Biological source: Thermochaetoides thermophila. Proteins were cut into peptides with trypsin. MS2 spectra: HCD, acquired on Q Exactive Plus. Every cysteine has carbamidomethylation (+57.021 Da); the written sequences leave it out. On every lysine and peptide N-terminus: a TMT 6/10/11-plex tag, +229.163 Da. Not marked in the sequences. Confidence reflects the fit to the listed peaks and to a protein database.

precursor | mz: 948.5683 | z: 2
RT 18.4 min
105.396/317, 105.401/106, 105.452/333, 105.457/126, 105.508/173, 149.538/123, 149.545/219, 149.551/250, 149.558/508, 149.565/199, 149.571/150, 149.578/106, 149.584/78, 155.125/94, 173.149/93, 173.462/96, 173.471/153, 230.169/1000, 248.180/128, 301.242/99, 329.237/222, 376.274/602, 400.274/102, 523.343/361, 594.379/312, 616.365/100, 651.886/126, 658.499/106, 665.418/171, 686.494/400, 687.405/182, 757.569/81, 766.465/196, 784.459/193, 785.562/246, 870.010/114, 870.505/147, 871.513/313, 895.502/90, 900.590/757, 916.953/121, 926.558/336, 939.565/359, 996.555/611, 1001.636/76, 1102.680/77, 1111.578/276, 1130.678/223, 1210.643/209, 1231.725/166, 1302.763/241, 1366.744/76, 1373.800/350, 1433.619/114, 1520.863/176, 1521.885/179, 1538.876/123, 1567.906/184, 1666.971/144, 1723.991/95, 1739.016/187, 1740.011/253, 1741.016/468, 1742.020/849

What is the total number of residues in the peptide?
It has 11 residues.

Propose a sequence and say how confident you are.
VKVDTETAAFK 0.99

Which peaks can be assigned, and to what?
[(230.169, "intact tag"), (301.242, "a1"), (329.237, "b1"), (376.274, "y1"), (523.343, "y2"), (594.379, "y3"), (616.365, "b7^2"), (651.886, "b8^2"), (658.499, "a2"), (665.418, "y4"), (686.494, "b2"), (687.405, "b9^2"), (757.569, "a3"), (766.465, "y5"), (784.459, "y10^2"), (785.562, "b3"), (895.502, "y6"), (900.590, "b4"), (939.565, "prec-H2O^2"), (996.555, "y7"), (1001.636, "b5"), (1102.680, "a6"), (1111.578, "y8"), (1130.678, "b6"), (1210.643, "y9"), (1231.725, "b7"), (1302.763, "b8"), (1373.800, "b9"), (1520.863, "b10"), (1567.906, "y10")]

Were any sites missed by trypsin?
Cleavage was missed after K2, for a total of 1.

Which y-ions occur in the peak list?
y1, y2, y3, y4, y5, y6, y7, y8, y9 and y10.

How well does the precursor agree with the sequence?
From the calculated m/z, 948.5741, an error of -6.1 ppm follows.

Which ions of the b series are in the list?
b1, b2, b3, b4, b5, b6, b7, b8, b9 and b10.